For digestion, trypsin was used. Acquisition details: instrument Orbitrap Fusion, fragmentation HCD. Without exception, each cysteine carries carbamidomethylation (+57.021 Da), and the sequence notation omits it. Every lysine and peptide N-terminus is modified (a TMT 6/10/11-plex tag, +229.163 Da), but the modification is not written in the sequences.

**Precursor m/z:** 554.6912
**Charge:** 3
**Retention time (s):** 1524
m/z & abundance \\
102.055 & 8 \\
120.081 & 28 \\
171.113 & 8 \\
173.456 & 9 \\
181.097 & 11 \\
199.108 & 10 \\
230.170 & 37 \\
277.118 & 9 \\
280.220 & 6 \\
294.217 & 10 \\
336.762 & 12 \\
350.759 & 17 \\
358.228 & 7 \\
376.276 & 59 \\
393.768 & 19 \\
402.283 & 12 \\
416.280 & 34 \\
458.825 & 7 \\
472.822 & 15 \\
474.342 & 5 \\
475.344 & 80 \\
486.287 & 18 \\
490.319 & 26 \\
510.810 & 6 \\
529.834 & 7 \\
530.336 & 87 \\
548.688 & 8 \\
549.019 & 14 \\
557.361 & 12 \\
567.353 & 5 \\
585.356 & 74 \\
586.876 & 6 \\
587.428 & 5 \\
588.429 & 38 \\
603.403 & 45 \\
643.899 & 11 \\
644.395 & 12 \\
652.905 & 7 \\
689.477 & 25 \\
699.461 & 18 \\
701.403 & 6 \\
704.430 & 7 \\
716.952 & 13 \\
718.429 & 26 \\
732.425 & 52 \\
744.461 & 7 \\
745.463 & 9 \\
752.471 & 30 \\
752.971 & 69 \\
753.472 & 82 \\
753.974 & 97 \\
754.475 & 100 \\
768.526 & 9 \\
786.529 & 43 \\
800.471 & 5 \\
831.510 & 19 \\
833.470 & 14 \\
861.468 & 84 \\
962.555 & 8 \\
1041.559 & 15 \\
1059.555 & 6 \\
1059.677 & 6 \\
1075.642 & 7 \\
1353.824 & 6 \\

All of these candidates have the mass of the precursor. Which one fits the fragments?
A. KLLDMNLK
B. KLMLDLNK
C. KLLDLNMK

Chosen: B (KLMLDLNK).

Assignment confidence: 99%
Marked peaks:
whole tag: 230.17
b1^2+: 294.22
b2^2+: 350.76
y1: 376.28
b3^2+: 416.28
b4^2+: 472.82
y2: 490.32
b5^2+: 530.34
precursor-18^3+: 548.69
precursor-17^3+: 549.02
b6^2+: 586.88
b1: 587.43
y3: 603.40
b7^2+: 643.90
b7^2+ isotope: 644.40
y4-17: 701.40
y4: 718.43
y5: 831.51
y6: 962.56
y7: 1075.64